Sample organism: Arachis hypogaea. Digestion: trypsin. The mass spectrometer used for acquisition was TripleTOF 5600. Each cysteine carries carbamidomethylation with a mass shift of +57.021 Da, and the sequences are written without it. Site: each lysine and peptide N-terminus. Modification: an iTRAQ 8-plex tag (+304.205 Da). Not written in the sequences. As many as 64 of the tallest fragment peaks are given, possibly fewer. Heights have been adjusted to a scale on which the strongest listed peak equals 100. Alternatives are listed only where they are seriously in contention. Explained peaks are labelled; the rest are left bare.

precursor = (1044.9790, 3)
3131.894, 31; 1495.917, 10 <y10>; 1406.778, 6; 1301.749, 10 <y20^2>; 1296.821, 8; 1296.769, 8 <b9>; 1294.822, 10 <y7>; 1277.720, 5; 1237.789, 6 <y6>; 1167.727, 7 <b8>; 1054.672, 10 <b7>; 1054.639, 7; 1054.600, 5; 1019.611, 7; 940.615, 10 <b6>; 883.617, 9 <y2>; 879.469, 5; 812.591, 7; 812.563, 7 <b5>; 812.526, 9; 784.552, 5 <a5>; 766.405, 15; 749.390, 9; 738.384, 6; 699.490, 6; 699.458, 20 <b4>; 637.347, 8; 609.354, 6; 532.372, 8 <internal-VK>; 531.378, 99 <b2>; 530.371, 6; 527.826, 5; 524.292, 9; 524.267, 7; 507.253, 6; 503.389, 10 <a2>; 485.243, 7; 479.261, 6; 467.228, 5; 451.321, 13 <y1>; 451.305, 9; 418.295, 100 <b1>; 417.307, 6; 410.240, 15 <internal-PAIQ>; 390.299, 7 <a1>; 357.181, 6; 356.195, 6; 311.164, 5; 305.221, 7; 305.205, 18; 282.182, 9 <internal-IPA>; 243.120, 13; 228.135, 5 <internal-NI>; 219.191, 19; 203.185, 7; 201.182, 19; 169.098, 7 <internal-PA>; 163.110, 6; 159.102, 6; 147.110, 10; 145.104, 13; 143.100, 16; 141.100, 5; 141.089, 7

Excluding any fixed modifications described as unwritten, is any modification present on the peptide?
No reportable modification.

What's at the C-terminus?
Lysine [K].

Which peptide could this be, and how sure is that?
1. LIPAIQNIEIVEGSGGPGTVKK (confident, 99%)

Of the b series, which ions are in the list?
b1, b2, b4, b5, b6, b7, b8 and b9.

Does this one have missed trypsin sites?
Cleavage was missed after K21, for a total of 1.